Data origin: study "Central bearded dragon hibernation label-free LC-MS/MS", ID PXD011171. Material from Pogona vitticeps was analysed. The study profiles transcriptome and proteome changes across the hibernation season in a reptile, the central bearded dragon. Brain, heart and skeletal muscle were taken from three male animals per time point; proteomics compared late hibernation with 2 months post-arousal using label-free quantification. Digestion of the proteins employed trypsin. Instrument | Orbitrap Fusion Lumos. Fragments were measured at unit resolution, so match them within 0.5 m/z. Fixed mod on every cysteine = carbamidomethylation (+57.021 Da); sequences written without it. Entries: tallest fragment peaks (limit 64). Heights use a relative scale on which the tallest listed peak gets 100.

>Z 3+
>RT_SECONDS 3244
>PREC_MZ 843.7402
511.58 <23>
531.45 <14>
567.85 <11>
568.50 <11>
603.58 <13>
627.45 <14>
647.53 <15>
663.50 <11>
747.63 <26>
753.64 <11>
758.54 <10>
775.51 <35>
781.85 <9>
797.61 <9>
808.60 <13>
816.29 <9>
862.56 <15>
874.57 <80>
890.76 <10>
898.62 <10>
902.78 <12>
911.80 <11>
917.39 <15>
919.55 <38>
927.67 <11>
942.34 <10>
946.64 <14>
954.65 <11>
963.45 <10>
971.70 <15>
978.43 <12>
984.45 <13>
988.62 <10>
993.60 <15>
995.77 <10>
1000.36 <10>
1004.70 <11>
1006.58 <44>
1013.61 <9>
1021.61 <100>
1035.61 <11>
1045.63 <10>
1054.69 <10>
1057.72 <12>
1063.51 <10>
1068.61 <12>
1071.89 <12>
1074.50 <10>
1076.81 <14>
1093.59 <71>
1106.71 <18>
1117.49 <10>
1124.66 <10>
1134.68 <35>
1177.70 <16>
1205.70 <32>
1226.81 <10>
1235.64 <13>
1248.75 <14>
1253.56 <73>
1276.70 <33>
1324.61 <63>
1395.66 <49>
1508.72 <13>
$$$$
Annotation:
531.45 → y4+
747.63 → y6+ +TD
862.56 → y7+ +D
919.55 → y8+ +G
1006.58 → y9+ +S
1093.59 → y10+ +S
1253.56 → y11+ +C
627.45 → y11++
1324.61 → y12+ +A
1395.66 → y13+ +A
1508.72 → y14+ +L
647.53 → b5+
775.51 → b7+ +GA
874.57 → b8+ +V
1021.61 → b9+ +F
511.58 → b9++
1134.68 → b10+ +L
567.85 → b10++
1205.70 → b11+ +A
603.58 → b11++
1276.70 → b12+ +A
1000.36 → b19++
1235.64 → y11-H2O+
753.64 → b14-H2O++
993.60 → a9+
1106.71 → a10+
942.34 → y18++ or b18++
ID: VRFEDGAVFLAACSSGDTDEVKR 99%
Modifications: only the fixed ones; Elemental formula: C107H169N31O38S; Bond coverage: 13 of 22; Protein's organism: Pogona vitticeps; Neutral mass: 2528.199 Da; Order taken from the database: V1-D5, G6-A7, T18-D19, E20-R23